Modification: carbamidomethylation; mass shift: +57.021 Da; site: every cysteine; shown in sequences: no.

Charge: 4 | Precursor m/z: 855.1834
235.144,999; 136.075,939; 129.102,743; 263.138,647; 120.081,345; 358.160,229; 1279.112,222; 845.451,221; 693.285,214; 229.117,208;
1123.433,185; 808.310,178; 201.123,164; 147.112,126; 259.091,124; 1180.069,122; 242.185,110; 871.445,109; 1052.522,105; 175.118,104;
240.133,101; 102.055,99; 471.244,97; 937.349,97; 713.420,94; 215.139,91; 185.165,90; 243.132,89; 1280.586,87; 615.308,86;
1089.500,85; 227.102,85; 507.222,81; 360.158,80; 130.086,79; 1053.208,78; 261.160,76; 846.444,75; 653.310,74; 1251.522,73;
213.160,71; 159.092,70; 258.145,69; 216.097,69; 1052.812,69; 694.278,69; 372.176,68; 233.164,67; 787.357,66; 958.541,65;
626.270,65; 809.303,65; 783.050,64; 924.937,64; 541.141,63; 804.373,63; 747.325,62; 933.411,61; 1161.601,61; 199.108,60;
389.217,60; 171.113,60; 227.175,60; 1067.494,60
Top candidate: VYVEELKPTPEGDLEILLQKWEN[+0.9840]GECAQ[+0.9840]K (prob. 0.90)
Chemical formula: C152H237N35O52S
Calculated monoisotopic mass: 3416.6698 Da
Precursor error: +10.2 ppm
Share of listed intensity explained: 71%
Source protein: Beta-lactoglobulin (LGB, P02754)
Location: 57-85
Protein's organism: Bos taurus
Precursor neutral mass: 3416.704 Da
Order not fixed by the main ion series: V1-Y2, V3-K7, P10-Q19, G24-E25, C26-Q28
Fragment ions: 235.144 a2+ | 136.075 imm(Y) | 129.102 y1-H2O+ | 263.138 b2+ | 358.160 internal VEE | 1279.112 y22++ | 693.285 y6+ | 229.117 internal VE | 1123.433 y9+ | 808.310 y7+ | 201.123 internal VE-CO | 147.112 y1+ | 259.091 internal EE | 1180.069 y20++ | 242.185 internal LK | 1052.522 y27+++ | 102.055 imm(E) | 471.244 b8-NH3++ | 937.349 y8+ | 215.139 internal EL-CO | 243.132 internal EL | 227.102 internal PE | 507.222 y4+ | 130.086 y1-NH3+ | 1251.522 y10+ | 159.092 imm(W) | 258.145 y2-H2O+ | 372.176 internal EEL | 958.541 b8+ | 626.270 y10++ | 199.108 internal PT | 171.113 internal PT-CO | 227.175 internal IL

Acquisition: Biological source: Homo sapiens. Sample details: material: dental calculus; extract: EDTA demineralization, FASP tryptic digest. The proteins were cleaved with trypsin. Instrument used: Q Exactive HF.